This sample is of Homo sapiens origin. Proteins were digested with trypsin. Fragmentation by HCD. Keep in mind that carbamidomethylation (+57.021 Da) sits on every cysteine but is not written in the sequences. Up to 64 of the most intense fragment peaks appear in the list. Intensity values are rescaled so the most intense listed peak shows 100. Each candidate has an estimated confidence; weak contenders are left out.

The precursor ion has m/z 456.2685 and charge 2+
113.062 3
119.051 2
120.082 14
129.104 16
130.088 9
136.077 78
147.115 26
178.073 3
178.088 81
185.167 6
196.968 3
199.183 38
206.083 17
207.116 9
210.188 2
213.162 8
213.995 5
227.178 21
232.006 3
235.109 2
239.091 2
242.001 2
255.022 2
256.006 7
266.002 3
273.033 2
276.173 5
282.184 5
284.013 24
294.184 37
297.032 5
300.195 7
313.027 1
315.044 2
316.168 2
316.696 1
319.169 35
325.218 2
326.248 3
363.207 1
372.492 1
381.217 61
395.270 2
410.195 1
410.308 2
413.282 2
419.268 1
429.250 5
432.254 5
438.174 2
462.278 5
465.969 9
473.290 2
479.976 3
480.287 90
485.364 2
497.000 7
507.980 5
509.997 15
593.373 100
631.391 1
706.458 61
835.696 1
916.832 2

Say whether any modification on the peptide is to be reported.
Yes. Modification(s): acetylation on the N-terminus.

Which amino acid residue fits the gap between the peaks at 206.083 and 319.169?
The gap comes to 113.086. The residue that fits is leucine or isoleucine (L/I), residue mass 113.084.

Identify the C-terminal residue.
K (lysine).

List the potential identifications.
(ac)-YLLVSFK
Probability: 99%

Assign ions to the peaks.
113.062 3 n/a
119.051 2 n/a
120.082 14 imm F
129.104 16 y1-H2O
130.088 9 y1-NH3
136.077 78 imm Y
147.115 26 y1
178.073 3 n/a
178.088 81 a1
185.167 6 internal LV-CO
196.968 3 n/a
199.183 38 internal LL-CO
206.083 17 b1
207.116 9 internal SF-CO
210.188 2 n/a
213.162 8 internal LV
213.995 5 n/a
227.178 21 internal LL
232.006 3 n/a
235.109 2 internal SF
239.091 2 n/a
242.001 2 n/a
255.022 2 n/a
256.006 7 n/a
266.002 3 n/a
273.033 2 n/a
276.173 5 y2-H2O
282.184 5 internal LVS-H2O
284.013 24 n/a
294.184 37 y2
297.032 5 n/a
300.195 7 internal LVS
313.027 1 n/a
315.044 2 n/a
316.168 2 n/a
316.696 1 n/a
319.169 35 b2
325.218 2 n/a
326.248 3 internal LLV
363.207 1 y3-H2O
372.492 1 n/a
381.217 61 y3
395.270 2 n/a
410.195 1 n/a
410.308 2 n/a
413.282 2 internal LLVS
419.268 1 n/a
429.250 5 n/a
432.254 5 b3
438.174 2 n/a
462.278 5 y4-H2O
465.969 9 n/a
473.290 2 n/a
479.976 3 n/a
480.287 90 y4
485.364 2 n/a
497.000 7 n/a
507.980 5 n/a
509.997 15 n/a
593.373 100 y5
631.391 1 n/a
706.458 61 y6
835.696 1 n/a
916.832 2 n/a

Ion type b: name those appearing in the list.
b1, b2 and b3.

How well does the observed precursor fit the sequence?
Theoretical m/z = 456.2655, thus error = +6.6 ppm.

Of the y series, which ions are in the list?
y1, y2, y3, y4, y5 and y6.

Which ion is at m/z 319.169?
The peak at m/z 319.169 is assigned to b2, which represents the first 2 residues (YL), charge 1+.